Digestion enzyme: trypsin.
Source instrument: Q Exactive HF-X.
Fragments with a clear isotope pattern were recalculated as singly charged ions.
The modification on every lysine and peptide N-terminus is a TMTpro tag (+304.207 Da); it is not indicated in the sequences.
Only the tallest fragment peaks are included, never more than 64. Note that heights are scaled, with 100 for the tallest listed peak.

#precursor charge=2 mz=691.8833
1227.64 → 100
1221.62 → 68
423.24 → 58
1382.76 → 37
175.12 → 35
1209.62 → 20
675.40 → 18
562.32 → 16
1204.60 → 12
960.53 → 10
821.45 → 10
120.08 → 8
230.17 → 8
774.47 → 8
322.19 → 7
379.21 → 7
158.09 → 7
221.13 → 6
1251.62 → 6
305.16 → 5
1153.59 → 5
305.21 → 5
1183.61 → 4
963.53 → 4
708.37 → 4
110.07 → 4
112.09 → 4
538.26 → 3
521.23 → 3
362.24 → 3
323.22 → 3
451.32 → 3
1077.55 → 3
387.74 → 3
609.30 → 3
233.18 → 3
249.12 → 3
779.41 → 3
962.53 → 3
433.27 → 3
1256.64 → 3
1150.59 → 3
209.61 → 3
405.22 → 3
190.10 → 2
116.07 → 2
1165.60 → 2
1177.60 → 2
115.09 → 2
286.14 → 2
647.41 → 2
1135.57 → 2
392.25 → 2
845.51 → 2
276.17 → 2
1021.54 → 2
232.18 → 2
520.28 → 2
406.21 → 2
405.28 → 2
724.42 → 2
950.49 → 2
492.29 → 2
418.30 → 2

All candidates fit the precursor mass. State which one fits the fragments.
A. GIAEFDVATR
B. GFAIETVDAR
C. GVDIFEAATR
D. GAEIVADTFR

D (GAEIVADTFR). Ion types: b and y; matched: 6 for A, 3 for B, 4 for C and 16 for D.

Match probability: 99%
What each peak is:
| m/z | ion |
|---|---|
| 112.09 | immonium R-NH3 |
| 120.08 | immonium F |
| 158.09 | y1-NH3 |
| 175.12 | y1 |
| 286.14 | VAD internal |
| 305.16 | y2-NH3 |
| 305.21 | tag ion |
| 322.19 | y2 |
| 362.24 | b1 |
| 405.22 | y3-H2O |
| 405.28 | a2 |
| 406.21 | y3-NH3 |
| 423.24 | y3 |
| 433.27 | b2 |
| 521.23 | y4-NH3 |
| 538.26 | y4 |
| 562.32 | b3 |
| 609.30 | y5 |
| 647.41 | a4 |
| 675.40 | b4 |
| 708.37 | y6 |
| 774.47 | b5 |
| 821.45 | y7 |
| 845.51 | b6 |
| 950.49 | y8 |
| 960.53 | b7 |
| 1021.54 | y9 |
| 1382.76 | prec |